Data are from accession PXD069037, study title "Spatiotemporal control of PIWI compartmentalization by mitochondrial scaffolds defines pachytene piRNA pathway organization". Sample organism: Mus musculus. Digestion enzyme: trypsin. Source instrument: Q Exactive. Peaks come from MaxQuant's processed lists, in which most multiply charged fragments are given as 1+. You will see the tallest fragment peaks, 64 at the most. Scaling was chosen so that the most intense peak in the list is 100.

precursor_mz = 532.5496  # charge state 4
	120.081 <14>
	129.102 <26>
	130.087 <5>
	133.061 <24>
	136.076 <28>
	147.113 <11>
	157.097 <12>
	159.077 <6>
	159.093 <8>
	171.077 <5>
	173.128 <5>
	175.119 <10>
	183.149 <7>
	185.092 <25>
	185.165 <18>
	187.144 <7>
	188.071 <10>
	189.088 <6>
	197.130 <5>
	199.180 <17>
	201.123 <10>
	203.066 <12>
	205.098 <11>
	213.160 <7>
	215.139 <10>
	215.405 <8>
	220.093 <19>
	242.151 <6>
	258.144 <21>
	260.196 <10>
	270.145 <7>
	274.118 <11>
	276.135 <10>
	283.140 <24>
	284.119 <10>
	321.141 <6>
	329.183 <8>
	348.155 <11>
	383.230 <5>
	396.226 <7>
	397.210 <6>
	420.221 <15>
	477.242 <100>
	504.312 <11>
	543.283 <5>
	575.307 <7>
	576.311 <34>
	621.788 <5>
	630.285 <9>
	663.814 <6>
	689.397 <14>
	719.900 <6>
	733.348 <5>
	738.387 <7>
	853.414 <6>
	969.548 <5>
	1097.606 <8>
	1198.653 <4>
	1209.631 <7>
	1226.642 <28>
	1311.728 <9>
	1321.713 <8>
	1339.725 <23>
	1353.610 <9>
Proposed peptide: DAKLDKGQIQEIVLVGGSTR
Confidence: 99%
Other contenders: -
Molecular formula: C91H159N27O31
Share of listed intensity explained: 34%
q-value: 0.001
Observed mass: 2126.169 Da
Order not shown by the fragments: D1-D5, K6-I9, G17-T19
Fragment assignments: 159.077 (a2), 175.119 (y1), 420.221 (y4), 477.242 (y5), 543.283 (b5), 576.311 (y6), 689.397 (y7), 719.900 (b13²⁺), 969.548 (b9), 1097.606 (b10), 1198.653 (a11), 1226.642 (b11), 1311.728 (a12), 1321.713 (b12-H2O), 1339.725 (b12)